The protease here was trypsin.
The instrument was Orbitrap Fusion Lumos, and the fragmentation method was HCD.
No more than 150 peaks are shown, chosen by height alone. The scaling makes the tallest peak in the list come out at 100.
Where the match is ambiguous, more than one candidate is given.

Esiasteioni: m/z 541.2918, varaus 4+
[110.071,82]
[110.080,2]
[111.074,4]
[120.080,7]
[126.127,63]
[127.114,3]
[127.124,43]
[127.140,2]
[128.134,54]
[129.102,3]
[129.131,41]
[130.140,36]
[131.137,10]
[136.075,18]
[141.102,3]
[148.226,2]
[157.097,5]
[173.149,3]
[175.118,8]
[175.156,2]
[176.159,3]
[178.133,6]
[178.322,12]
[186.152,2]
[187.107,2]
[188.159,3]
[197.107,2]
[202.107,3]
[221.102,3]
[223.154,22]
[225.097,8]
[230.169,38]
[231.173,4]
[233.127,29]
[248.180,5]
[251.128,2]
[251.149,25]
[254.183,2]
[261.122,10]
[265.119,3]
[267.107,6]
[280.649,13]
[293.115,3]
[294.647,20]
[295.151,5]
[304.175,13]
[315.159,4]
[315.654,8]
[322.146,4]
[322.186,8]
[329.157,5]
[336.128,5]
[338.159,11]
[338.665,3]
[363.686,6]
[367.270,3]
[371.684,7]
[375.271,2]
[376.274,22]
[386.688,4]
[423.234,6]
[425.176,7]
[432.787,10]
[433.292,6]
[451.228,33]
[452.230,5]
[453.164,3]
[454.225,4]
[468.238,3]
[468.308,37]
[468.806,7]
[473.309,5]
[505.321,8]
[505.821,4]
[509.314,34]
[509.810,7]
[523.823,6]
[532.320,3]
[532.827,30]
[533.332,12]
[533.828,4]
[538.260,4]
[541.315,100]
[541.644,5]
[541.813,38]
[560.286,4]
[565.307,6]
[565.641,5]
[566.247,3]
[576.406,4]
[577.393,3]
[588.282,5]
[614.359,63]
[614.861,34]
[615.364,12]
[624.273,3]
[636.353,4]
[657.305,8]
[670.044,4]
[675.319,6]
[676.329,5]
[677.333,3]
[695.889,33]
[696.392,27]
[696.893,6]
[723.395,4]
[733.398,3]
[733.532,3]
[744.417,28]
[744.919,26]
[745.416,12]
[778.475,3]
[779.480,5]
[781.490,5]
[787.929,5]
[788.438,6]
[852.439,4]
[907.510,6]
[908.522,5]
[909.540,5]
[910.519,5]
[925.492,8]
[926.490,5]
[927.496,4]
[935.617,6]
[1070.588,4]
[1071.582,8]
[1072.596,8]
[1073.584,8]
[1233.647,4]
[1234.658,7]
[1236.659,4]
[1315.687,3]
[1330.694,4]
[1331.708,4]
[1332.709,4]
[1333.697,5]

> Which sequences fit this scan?
HLAEHSPYYEAMK[TMT6plex]K[TMT6plex] - 99%

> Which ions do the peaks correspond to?
H immonium at 110.071, H immonium 13C at 111.074, reporter ion at 126.127, reporter ion at 127.124, reporter ion at 128.134, reporter ion at 129.131, reporter ion at 130.140, reporter ion at 131.137, Y immonium at 136.075, a2+ at 223.154, int. HS at 225.097, cleaved tag at 230.169, cleaved tag 13C at 231.173, int. PY-CO at 233.127, b2+ at 251.149, int. PY at 261.122, int. EH at 267.107, b5++ at 294.647, b5++ 13C at 295.151, b3-H2O+ at 304.175, b3+ at 322.186, b6-H2O++ at 329.157, b6++ at 338.159, y2++ at 367.270, y1+ at 376.274, b7++ at 386.688, a4+ at 423.234, int. AEHS at 425.176, y3++ at 432.787, y3++ 13C at 433.292, b4+ at 451.228, b4+ 13C at 452.230, y4++ at 468.308, y4++ 13C at 468.806, y5-H2O++ at 523.823, y5++ at 532.827, y5++ 13C at 533.332, y5++ 13C2 at 533.828, b5+ at 588.282, y6++ at 614.359, y6++ 13C at 614.861, y6++ 13C2 at 615.364, b6-H2O+ at 657.305, b6+ at 675.319, y7++ at 695.889, y7++ 13C at 696.392, y7++ 13C2 at 696.893, y2+ at 733.532, y8++ at 744.417, y8++ 13C at 744.919, y8++ 13C2 at 745.416, y9++ at 787.929, y9++ 13C at 788.438, y4+ at 935.617